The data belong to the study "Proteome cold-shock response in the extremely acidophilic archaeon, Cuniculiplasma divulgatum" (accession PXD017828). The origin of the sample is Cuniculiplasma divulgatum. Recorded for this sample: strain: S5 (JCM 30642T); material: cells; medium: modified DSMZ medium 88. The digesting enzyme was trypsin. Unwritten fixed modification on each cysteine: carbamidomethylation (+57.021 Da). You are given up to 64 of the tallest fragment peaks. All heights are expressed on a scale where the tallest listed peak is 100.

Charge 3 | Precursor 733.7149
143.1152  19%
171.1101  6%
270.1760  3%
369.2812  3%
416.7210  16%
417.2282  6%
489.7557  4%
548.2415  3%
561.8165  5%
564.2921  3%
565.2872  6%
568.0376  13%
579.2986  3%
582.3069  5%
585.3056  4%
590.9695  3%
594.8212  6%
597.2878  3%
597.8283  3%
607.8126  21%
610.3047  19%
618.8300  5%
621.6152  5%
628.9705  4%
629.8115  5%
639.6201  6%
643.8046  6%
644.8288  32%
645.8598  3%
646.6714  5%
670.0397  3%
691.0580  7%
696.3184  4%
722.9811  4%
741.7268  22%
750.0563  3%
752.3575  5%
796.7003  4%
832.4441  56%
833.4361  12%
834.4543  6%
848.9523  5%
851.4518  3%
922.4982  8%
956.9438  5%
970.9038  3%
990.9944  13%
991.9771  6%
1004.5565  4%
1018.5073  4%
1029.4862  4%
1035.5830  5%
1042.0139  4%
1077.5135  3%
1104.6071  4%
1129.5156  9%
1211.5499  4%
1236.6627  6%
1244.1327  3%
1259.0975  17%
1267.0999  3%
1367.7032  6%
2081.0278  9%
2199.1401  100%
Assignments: 565.29 -> y5, 832.44 -> y8 +PVA, 416.72 -> y8²⁺, 1077.51 -> y10 +NM, 851.45 -> b8, 922.50 -> b9 +A, 1035.58 -> b10 +I, 561.82 -> b11²⁺ +S, 1236.66 -> b12 +N, 618.83 -> b12²⁺, 1367.70 -> b13 +M, 833.44 -> b8-H2O, 417.23 -> b8-H2O²⁺, 1104.61 -> b11-H2O, 1018.51 -> b20-NH3²⁺, 2199.14 -> precursor
Potential peptides: {"LTIASHLDAISNMPVASTTEK": 0.90}
Theoretical neutral mass: 2198.1253 Da; Matched intensity: 42%; Order not shown by the fragments: L1-D8, P14-A16, S17-K21